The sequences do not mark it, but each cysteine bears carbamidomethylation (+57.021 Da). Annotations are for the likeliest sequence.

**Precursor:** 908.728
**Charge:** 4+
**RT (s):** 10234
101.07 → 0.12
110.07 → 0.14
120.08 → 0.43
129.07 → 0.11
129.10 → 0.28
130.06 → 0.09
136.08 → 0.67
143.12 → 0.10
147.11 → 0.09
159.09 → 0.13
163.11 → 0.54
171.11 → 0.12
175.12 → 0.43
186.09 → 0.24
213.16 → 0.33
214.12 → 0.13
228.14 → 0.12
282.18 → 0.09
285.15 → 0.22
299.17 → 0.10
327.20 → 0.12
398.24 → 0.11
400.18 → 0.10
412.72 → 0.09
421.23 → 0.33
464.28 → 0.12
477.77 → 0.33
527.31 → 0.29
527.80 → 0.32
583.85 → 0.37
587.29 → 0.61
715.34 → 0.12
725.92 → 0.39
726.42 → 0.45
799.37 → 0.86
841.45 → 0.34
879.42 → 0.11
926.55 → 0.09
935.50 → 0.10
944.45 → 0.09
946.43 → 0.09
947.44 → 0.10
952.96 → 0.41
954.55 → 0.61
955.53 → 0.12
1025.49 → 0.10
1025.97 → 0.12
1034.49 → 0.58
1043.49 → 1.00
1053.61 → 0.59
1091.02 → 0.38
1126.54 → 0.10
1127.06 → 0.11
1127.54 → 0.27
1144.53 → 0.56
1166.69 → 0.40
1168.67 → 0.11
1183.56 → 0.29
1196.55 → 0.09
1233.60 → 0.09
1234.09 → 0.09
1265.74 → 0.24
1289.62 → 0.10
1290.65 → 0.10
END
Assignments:
175.12: y1
587.29: y5
799.37: y7
400.18: y7^2
946.43: y8
1043.49: y9
1144.53: y10
879.42: y15^2
952.96: y16^2
1034.49: y17^2
1091.02: y18^2
1126.54: y19^2
1183.56: y20^2
129.07: b2
228.14: b3
841.45: b8
421.23: b8^2
954.55: b9
477.77: b9^2
1053.61: b10
527.31: b10^2
1166.69: b11
583.85: b11^2
1265.74: b12
725.92: b14^2
1025.49: y9-H2O
944.45: y16-NH3^2
1025.97: y17-NH3^2
412.72: b8-NH3^2
101.07: a2
926.55: a9
143.12: internal-AV-CO
171.11: internal-AV
186.09: internal-NA
213.16: internal-LV
214.12: internal-VN
285.15: internal-VNA
299.17: internal-NAL
327.20: internal-LVN
398.24: internal-LVNA
110.07: immonium H
120.08: immonium F
136.08: immonium Y
159.09: immonium W
527.80: b10^2 M+1
726.42: b14^2 M+1
Best match: GAVDQLTRLVLVNALYFNGQWKTPFPDSSTHR via the M+1 peak
Chance of being right: 90%
From protein: Plasminogen activator inhibitor 1 (SERPINE1, P05121); Taxon: Homo sapiens; Neutral mass: 3630.883 Da (M+1 peak); Order not fixed by the main ion series: G1-A2, D4-R8, N18-K22, P26-D27, S28-H31

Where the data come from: The sample analysed here came from Homo sapiens. Peptides were generated by digestion with trypsin. Dissociation method: HCD.